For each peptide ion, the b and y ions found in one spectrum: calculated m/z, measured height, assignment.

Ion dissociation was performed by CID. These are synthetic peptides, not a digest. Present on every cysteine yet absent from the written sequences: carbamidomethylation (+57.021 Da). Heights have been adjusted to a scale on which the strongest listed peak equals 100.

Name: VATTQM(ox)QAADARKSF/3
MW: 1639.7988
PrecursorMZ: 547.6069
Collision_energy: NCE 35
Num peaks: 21
166.086 2 y1
171.113 3 b2
272.160 1 b3
304.679 9 y5^2
362.193 1 y6^2
381.213 2 y3
397.711 1 y7^2
433.230 3 y8^2
497.259 4 y9^2
501.267 6 b5
537.314 5 y4
570.777 5 y10^2
608.352 2 y5
630.804 2 b12^2
634.806 12 y11^2
685.330 22 y12^2
694.851 3 b13^2
723.378 2 y6
735.854 100 y13^2
738.367 9 b14^2
771.372 12 y14^2

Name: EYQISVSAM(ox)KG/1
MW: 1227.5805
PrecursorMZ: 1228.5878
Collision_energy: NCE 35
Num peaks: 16
351.170 1 y3
421.172 5 b3
422.207 9 y4
509.239 100 y5
534.256 9 b4
608.307 16 y6
621.288 6 b5
695.339 77 y7
720.356 27 b6
807.388 14 b7
808.423 19 y8
878.425 40 b8
936.482 32 y9
1025.461 37 b9
1099.545 28 y10
1153.556 23 b10

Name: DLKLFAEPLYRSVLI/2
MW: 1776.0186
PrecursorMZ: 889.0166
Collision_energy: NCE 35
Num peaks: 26
357.213 3 b3
470.297 19 b4
587.388 11 y5
617.366 17 b5
654.372 1 y11^2
673.877 7 b11^2
688.403 19 b6
710.914 2 y12^2
717.393 7 b12^2
750.451 10 y6
766.927 72 b13^2
774.961 29 y13^2
817.445 42 b7
823.469 88 b14^2
831.503 52 y14^2
863.535 4 y7
914.498 2 b8
960.588 100 y8
1027.582 4 b9
1089.630 34 y9
1160.667 47 y10
1190.646 7 b10
1307.736 46 y11
1346.747 2 b11
1420.820 23 y12
1532.847 3 b13

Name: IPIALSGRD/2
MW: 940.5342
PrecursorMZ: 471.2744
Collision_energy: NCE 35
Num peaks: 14
211.144 13 b2
324.228 5 b3
347.167 9 y3
366.206 3 y7^2
395.265 14 b4
404.756 5 b8^2
414.732 100 y8^2
434.199 17 y4
508.349 6 b5
547.283 21 y5
595.381 3 b6
618.321 33 y6
731.405 24 y7
828.457 8 y8

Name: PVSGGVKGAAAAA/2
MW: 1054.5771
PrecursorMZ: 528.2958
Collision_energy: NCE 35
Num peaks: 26
161.092 3 y2
197.128 10 b2
232.129 2 y3
284.160 4 b3
341.182 3 b4
341.698 5 b8^2
398.203 2 b5
412.735 4 b10^2
430.235 2 y11^2
431.225 2 y6
448.253 27 b11^2
479.769 4 y12^2
483.772 100 b12^2
497.272 21 b6
559.320 5 y7
625.367 7 b7
658.388 2 y8
682.388 2 b8
715.410 3 y9
753.425 6 b9
772.431 7 y10
824.462 9 b10
859.463 53 y11
895.500 20 b11
958.532 2 y12
966.537 1 b12

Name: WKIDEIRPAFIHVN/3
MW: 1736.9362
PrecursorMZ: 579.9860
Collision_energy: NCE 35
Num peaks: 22
232.129 3 y2
315.182 6 b2
369.188 3 y3
428.266 4 b3
471.264 4 b7^2
477.269 2 y8^2
482.272 2 y4
519.790 1 b8^2
533.811 21 y9^2
543.293 5 b4
555.309 2 b9^2
598.333 11 y10^2
628.843 2 b10^2
629.341 2 y5
655.846 22 y11^2
672.335 9 b5
685.385 15 b11^2
712.388 100 y12^2
753.914 34 b12^2
776.436 12 y13^2
797.430 3 y7
803.449 7 b13^2

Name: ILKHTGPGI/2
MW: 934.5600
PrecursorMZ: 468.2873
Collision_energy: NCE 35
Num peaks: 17
227.175 18 b2
286.176 15 y3
297.192 2 b5^2
325.703 3 b6^2
343.198 13 y4
355.270 23 b3
374.229 2 b7^2
402.740 13 b8^2
411.745 75 y8^2
444.245 10 y5
492.329 2 b4
581.304 19 y6
593.377 11 b5
650.398 8 b6
709.399 100 y7
804.473 4 b8
822.483 14 y8

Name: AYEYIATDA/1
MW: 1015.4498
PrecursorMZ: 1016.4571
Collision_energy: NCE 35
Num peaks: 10
364.150 2 b3
490.251 5 y5
527.214 13 b4
640.298 46 b5
653.314 8 y6
711.335 62 b6
782.357 4 y7
812.383 63 b7
927.409 100 b8
945.420 2 y8

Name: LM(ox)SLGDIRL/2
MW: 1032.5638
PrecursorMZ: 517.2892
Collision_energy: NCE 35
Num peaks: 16
261.127 22 b2
287.171 2 y5^2
288.203 9 y2
348.159 10 b3
387.229 2 y7^2
401.287 60 y3
451.742 73 b8^2
460.747 27 y8^2
461.243 16 b4
573.336 34 y5
633.291 31 b6
686.420 14 y6
746.375 16 b7
773.452 100 y7
902.476 7 b8
920.487 3 y8

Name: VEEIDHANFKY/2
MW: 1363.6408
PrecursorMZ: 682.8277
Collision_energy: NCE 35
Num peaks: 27
229.118 36 b2
310.176 27 y2
321.666 7 y5^2
358.161 24 b3
362.169 4 b6^2
390.195 4 y6^2
397.688 2 b7^2
447.709 4 y7^2
457.245 22 y3
471.245 16 b4
504.251 11 y8^2
528.243 4 b9^2
568.772 73 y9^2
571.287 16 y4
586.272 29 b5
592.291 100 b10^2
633.293 27 y10^2
642.325 42 y5
723.331 13 b6
779.383 29 y6
794.368 16 b7
894.410 38 y7
908.411 42 b8
1007.495 16 y8
1055.479 89 b9
1136.537 22 y9
1183.574 11 b10